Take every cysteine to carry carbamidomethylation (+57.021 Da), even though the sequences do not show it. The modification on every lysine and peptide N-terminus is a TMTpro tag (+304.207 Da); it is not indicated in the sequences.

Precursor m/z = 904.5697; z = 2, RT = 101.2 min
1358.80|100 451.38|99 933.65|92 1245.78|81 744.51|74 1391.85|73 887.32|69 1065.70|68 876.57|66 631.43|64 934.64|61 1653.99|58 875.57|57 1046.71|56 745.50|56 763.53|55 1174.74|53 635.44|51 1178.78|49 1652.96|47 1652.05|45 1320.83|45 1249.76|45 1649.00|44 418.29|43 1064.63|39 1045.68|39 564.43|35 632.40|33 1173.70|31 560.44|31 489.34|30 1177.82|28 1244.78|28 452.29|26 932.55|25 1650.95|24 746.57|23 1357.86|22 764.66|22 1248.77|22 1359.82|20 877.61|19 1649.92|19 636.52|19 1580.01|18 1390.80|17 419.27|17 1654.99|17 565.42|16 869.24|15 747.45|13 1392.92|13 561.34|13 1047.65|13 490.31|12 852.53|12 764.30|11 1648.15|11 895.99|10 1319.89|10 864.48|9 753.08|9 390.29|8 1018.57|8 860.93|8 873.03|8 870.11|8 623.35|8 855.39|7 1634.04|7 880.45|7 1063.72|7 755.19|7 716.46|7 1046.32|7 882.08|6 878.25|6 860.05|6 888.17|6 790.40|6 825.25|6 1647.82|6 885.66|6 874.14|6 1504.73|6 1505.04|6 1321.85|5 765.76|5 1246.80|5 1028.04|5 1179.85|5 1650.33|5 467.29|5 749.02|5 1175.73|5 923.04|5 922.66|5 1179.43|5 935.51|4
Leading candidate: LAAALMGIQAIK (confidence 0.99)
Formula: C70[13C]14H148N16[15N]4O20S
Monoisotopic mass: 1807.1251 Da
Precursor mass error: -0.1 ppm
Bonds covered: 11 of 11
Protein: Chorismate synthase (aroC, A0A291Q388)
Stretches of unproven order: none
What each peak is: 451.38 y1 +K | 564.43 y2 +I | 635.44 y3 +A | 763.53 y4 +Q | 876.57 y5 +I | 933.65 y6 +G | 467.29 y6++ | 1064.63 y7 +M | 1177.82 y8 +L | 1248.77 y9 +A | 1319.89 y10 +A | 1390.80 y11 +A | 418.29 b1 +L | 489.34 b2 +A | 560.44 b3 +A | 631.43 b4 +A | 744.51 b5 +L | 875.57 b6 +M | 932.55 b7 +G | 1045.68 b8 +I | 1173.70 b9 +Q | 1244.78 b10 +A | 1357.86 b11 +I | 390.29 a1 | 716.46 a5 | 452.29 y1 isotope | 490.31 b2 isotope | 561.34 b3 isotope | 565.42 y2 isotope | 632.40 b4 isotope | 636.52 y3 isotope | 877.61 y5 isotope | 934.64 y6 isotope

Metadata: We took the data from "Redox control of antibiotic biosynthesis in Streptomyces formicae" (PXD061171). Derived from Streptomyces formicae. Sample conditions: material: whole-cell biomass; medium: SFM agar; time: 5 days growth. The protease here was trypsin. Setup: Orbitrap Eclipse, CID. Expect fragment mass errors of up to 0.5 m/z.